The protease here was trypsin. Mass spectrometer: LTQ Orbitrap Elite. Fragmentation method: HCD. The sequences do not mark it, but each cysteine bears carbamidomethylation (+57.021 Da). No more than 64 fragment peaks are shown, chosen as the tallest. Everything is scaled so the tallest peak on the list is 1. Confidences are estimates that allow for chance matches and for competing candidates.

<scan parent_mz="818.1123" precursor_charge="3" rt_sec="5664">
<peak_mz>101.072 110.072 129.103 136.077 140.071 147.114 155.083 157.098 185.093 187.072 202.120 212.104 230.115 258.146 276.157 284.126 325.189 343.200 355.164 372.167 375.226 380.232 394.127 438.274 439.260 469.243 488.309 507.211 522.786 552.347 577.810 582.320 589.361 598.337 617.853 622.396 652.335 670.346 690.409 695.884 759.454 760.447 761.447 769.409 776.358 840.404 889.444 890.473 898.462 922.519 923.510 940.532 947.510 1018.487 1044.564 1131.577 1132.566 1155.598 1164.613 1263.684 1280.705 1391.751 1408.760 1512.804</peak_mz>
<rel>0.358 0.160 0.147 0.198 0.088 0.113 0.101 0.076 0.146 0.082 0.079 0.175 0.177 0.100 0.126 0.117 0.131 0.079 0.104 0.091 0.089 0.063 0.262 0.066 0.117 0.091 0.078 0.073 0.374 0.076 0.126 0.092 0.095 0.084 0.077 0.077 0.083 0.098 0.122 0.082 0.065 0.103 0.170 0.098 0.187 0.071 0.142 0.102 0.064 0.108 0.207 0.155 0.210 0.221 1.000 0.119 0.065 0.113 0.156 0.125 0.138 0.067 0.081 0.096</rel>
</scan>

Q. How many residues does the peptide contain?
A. It contains 23 residues.

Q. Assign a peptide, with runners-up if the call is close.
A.
1. QTILIAHYPSGVQPGEATTLVEK, probability 99%

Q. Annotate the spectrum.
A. 1044.564 = y10; 522.786 = y10++; 101.072 = a1; 947.510 = y9; 923.510 = b8-NH3; 136.077 = imm. Y; 230.115 = b2; 212.104 = b2-H2O; 761.447 = y7; 110.072 = imm. H; 1164.613 = b11-NH3; 940.532 = b8; 129.103 = y1-H2O; 185.093 = int(PS); 1280.705 = b12; 325.189 = b3-H2O; 276.157 = y2; 577.810 = y11-H2O++; 1263.684 = b12-NH3; 690.409 = y6; 439.260 = b4-NH3; 284.126 = int(PGE); 147.114 = y1; 1155.598 = y11-NH3; 922.519 = b8-H2O; 355.164 = int(PGEA); 760.447 = b7-NH3; 155.083 = int(PG); 258.146 = y2-H2O; 1512.804 = y15; 589.361 = y5; 582.320 = b11-H2O++; 372.167 = int(AHY); 469.243 = int(PSGVQ); 375.226 = y3; 187.072 = int(GE); 695.884 = b13-H2O++; 1408.760 = b13; 202.120 = a2; 343.200 = b3; 488.309 = y4; 622.396 = b6-H2O; 552.347 = b5-NH3; 157.098 = int(GV); 1391.751 = b13-NH3; 438.274 = b4-H2O; 759.454 = b7-H2O; 380.232 = b7-H2O++

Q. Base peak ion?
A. At m/z 1044.564 the ion is y10, which denotes the last 10 residues (PGEATTLVEK), charge 1+.

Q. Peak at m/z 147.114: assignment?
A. The signal at m/z 147.114 corresponds to y1, namely the last residue (K), charge 1+.